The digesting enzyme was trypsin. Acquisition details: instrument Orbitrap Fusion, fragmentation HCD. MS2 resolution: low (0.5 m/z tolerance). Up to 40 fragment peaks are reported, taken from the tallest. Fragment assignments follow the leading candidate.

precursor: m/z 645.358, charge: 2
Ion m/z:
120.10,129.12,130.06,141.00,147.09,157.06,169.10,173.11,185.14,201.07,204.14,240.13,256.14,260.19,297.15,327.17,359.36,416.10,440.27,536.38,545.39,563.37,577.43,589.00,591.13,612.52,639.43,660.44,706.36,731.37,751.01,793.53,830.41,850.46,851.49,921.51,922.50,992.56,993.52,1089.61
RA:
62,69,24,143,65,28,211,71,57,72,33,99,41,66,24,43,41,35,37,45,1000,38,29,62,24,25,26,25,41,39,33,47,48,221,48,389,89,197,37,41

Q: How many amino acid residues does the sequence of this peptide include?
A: 13 residues in total.

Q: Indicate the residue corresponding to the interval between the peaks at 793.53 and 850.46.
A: Subtraction gives 56.93, which matches the residue mass of glycine (G) (57.02).

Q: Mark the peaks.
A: imm(F) = 120.10; y1-H2O = 129.12; y1 = 147.09; a2 = 173.11; b2 = 201.07; y2 = 260.19; y3 = 359.36; b5 = 440.27; y11++ = 545.39; y5 = 577.43; y12++ = 589.00; y6 = 706.36; y7 = 793.53; y8 = 850.46; y8 isotope = 851.49; y9 = 921.51; y9 isotope = 922.50; y10 = 992.56; y10 isotope = 993.52; y11 = 1089.61

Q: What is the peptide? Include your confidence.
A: ISPAAGSEFAVLK (confidence 99%)

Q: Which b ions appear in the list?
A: b2 and b5.

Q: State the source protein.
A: HlyD family secretion protein (HKX05_00065, A0A7Y7QWK0, Sphingomonas sanguinis), residues 328 to 340 (shared; other genes: 4).

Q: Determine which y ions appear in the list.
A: y1, y2, y3, y5, y6, y7, y8, y9, y10, y11 and y12.